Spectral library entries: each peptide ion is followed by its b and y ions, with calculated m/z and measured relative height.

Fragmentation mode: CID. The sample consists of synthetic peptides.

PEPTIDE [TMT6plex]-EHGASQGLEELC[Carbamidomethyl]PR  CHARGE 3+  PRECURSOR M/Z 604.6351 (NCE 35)
```
175.1190	3 [y1]
216.6048	2 [y3^2+]
248.6395	9 [b2^2+]
272.1717	24 [y2]
273.1469	8 [y4^2+]
277.1502	17 [b3^2+]
312.6688	21 [b4^2+]
356.1848	13 [b5^2+]
359.2128	16 [b1]
402.1895	6 [y6^2+]
420.2141	36 [b6^2+]
432.2024	48 [y3]
448.7248	69 [b7^2+]
458.7315	5 [y7^2+]
487.2422	6 [y8^2+]
496.2717	27 [b2]
505.2668	65 [b8^2+]
545.2864	41 [y4]
551.2715	22 [y9^2+]
553.2932	15 [b3]
569.7881	100 [b9^2+]
594.7875	20 [y10^2+]
624.3303	26 [b4]
630.3061	6 [y11^2+]
634.3094	88 [b10^2+]
658.8168	6 [y12^2+]
674.3290	50 [y5]
690.8515	53 [b11^2+]
711.3623	19 [b5]
727.3463	5 [y13^2+]
770.8668	29 [b12^2+]
803.3716	70 [y6]
819.3932	21 [b13^2+]
839.4209	8 [b6]
896.4424	6 [b7]
916.4557	12 [y7]
973.4772	31 [y8]
1009.5264	3 [b8]
1101.5358	2 [y9]
1188.5677	3 [y10]
```

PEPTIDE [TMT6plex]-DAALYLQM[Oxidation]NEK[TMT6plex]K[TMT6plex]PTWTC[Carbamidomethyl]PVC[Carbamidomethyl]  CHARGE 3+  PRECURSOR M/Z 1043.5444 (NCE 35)
```
345.1971	20 [b1]
375.1697	40 [y3]
487.2714	40 [b3]
535.2003	40 [y4]
600.3555	60 [b4]
763.4188	60 [b5]
822.3273	40 [y6]
867.9754	80 [y10^2+]
876.5028	80 [b6]
932.4967	20 [y11^2+]
989.5182	60 [y12^2+]
1004.5614	40 [b7]
1020.4277	60 [y8]
1055.1027	80 [b12^2+]
1151.5968	40 [b8]
1183.6072	20 [y15^2+]
1247.1926	40 [b15^2+]
1265.6398	60 [b9]
1297.7164	60 [b16^2+]
1377.6857	100 [y9]
1394.6824	20 [b10]
```

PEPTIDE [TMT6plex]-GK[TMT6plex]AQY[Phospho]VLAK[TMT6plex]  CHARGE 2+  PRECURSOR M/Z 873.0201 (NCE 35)
```
287.1917	10 [b1]
376.2757	100 [y1]
422.2763	5 [b4^2+]
447.3128	41 [y2]
451.7511	46 [y5^2+]
515.7804	15 [y6^2+]
543.7911	7 [b5^2+]
560.3969	45 [y3]
593.3253	12 [b6^2+]
644.4496	72 [b2]
649.8673	12 [b7^2+]
659.4653	27 [y4]
685.3859	36 [b8^2+]
715.4867	45 [b3]
729.9279	40 [y8^2+]
843.5453	70 [b4]
902.4950	12 [y5]
1030.5536	11 [y6]
1086.5750	17 [b5]
1101.5907	71 [y7]
1185.6433	20 [b6]
1298.7274	46 [b7]
1369.7645	81 [b8]
1458.8486	4 [y8]
```

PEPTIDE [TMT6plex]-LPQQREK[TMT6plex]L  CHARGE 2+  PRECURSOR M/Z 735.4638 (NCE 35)
```
343.2543	35 [b1]
489.3598	13 [y2]
491.2876	3 [b6^2+]
564.3403	43 [y7^2+]
568.3656	3 [b3]
618.4024	7 [y3]
669.9165	30 [b7^2+]
696.4242	3 [b4]
774.5035	3 [y4]
852.5253	4 [b5]
902.5621	3 [y5]
981.5679	11 [b6]
1030.6206	1 [y6]
1127.6735	100 [y7]
```

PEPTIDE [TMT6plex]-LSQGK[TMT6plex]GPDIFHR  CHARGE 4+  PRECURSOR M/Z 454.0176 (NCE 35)
```
156.5926	2 [y2^2+]
175.1190	13 [y1]
230.1268	32 [y3^2+]
262.1415	2 [y6^3+]
281.1487	1 [y7^3+]
286.6688	28 [y4^2+]
312.1779	23 [y2]
343.2543	10 [b1]
344.1823	9 [y5^2+]
392.7086	41 [y6^2+]
400.2346	14 [y8^3+]
419.2418	14 [y9^3+]
421.2194	56 [y7^2+]
430.2863	21 [b2]
459.2463	37 [y3]
486.8158	90 [b5^2+]
490.9387	5 [y11^3+]
515.3265	91 [b6^2+]
546.9838	23 [b11^3+]
558.3448	11 [b3]
563.8528	9 [b7^2+]
572.3303	18 [y4]
599.8483	12 [y8^2+]
615.3663	3 [b4]
621.3663	100 [b8^2+]
628.3591	17 [y9^2+]
677.9084	33 [b9^2+]
687.3573	15 [y5]
751.4426	8 [b10^2+]
784.4100	8 [y6]
841.4315	5 [y7]
```

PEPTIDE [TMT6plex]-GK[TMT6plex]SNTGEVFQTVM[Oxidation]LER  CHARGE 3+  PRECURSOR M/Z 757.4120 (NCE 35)
```
566.8218	80 [b7^2+]
616.3560	100 [b8^2+]
689.8902	80 [b9^2+]
731.4816	40 [b3]
804.4433	20 [b11^2+]
1039.5240	20 [y8]
```

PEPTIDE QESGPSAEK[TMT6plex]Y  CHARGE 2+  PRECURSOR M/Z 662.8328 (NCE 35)
```
258.1085	15 [b2]
345.1405	6 [b3]
402.1619	9 [b4]
462.2554	60 [y6^2+]
490.7661	24 [y7^2+]
499.2147	54 [b5]
534.2822	46 [y8^2+]
539.3391	96 [y2]
572.2958	100 [b9^2+]
586.2467	8 [b6]
598.8035	29 [y9^2+]
668.3817	91 [y3]
739.4188	56 [y4]
786.3264	12 [b8]
826.4508	8 [y5]
923.5035	36 [y6]
980.5250	24 [y7]
1067.5570	51 [y8]
1143.5844	2 [b9]
1196.5996	2 [y9]
```